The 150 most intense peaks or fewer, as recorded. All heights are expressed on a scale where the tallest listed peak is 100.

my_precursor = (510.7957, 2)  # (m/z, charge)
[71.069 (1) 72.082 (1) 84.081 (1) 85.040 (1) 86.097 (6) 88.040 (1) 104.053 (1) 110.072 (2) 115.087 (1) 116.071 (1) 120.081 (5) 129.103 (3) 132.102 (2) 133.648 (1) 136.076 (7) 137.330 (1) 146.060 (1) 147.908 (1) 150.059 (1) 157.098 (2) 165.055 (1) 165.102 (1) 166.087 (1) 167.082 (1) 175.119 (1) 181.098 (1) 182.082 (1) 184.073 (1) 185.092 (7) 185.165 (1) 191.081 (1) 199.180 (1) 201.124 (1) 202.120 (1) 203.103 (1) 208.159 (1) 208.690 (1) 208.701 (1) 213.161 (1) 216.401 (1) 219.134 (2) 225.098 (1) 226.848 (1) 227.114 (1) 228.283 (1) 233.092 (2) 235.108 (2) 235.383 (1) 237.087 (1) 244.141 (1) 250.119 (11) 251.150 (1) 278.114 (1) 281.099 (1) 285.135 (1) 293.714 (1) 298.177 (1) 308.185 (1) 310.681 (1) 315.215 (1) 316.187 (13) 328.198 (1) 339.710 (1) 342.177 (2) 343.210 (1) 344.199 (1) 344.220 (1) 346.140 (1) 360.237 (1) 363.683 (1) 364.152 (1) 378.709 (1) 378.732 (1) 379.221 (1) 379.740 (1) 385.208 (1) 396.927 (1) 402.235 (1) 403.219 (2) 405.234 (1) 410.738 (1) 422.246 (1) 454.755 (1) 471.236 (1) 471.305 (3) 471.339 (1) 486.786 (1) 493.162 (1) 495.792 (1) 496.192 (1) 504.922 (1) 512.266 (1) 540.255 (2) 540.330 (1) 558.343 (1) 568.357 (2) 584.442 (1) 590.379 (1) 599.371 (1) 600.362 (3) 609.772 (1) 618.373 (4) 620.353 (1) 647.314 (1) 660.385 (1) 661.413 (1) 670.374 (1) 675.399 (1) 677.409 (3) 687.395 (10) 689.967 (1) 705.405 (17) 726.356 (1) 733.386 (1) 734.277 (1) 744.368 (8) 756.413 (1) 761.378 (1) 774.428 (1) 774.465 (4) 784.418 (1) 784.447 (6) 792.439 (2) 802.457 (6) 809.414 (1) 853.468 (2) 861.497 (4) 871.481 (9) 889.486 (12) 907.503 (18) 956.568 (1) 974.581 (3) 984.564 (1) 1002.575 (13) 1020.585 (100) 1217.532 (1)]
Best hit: SRVKFSPSL
Reliability: 99%
Elemental formula: C46H77N13O13
Share of listed intensity explained: 64%
Bonds covered: 7 of 8
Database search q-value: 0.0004
Protein: Mediator of RNA polymerase II transcription subunit 16 (MED16, Q9Y2X0)
Order taken from the database: S1-R2
Assignments:
72.082: Imm-V
84.081: Imm-K-NH3
86.097: Imm-L/I
120.081: Imm-F
132.102: y1
201.124: y2-H2O
219.134: y2
227.114: b2-NH3
244.141: b2
298.177: y3-H2O
315.215: a3
316.187: y3
343.210: b3
344.199: b6-H2O(2+)
385.208: y4-H2O
403.219: y4
471.305: b4
590.379: a5
600.362: b5-H2O
618.373: b5
677.409: a6
687.395: b6-H2O
705.405: b6
774.465: a7
784.447: b7-H2O
802.457: b7
861.497: a8
871.481: b8-H2O
889.486: b8
1020.585: precursor

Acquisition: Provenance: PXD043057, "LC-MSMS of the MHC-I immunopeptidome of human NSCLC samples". Material from Homo sapiens was analysed. Recorded for this sample: material: lung tumor tissue; clinical group: non-small cell lung carcinoma; extract: MHC class I immunoprecipitation (W6/32), eluted peptides. The experiment did not involve protease digestion of the sample. Source instrument: orbitrap.